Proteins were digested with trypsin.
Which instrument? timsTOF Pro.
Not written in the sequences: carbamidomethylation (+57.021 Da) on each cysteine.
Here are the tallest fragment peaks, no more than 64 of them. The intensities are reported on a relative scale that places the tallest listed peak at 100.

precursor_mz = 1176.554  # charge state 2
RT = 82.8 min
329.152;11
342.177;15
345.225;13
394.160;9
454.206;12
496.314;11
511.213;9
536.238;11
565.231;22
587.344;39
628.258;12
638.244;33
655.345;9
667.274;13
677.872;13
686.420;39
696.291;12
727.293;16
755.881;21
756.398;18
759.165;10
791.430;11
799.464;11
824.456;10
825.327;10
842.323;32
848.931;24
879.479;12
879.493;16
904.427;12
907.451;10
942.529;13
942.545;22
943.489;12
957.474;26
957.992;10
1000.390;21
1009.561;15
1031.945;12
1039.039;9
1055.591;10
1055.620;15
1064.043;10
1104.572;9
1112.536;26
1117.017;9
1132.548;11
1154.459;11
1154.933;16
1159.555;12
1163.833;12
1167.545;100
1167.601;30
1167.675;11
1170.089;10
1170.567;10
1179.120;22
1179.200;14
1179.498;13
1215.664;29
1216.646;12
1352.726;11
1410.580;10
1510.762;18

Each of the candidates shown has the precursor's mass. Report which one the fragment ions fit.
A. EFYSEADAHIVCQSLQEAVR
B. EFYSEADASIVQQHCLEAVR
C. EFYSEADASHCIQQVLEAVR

C, EFYSEADASHCIQQVLEAVR.

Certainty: 99%
Annotated peaks: y3 345.225 | y5 587.344 | b5-H2O 638.244 | y6 686.420 | b6 727.293 | y13++ 755.881 | b14-NH3++ 825.327 | b7 842.323 | y15++ 848.931 | y16-H2O++ 904.427 | y8 942.529 | b9 1000.390 | y9 1055.620 | p-H2O++ 1167.545 | y10 1215.664 | y11 1352.726 | b12 1410.580 | y13 1510.762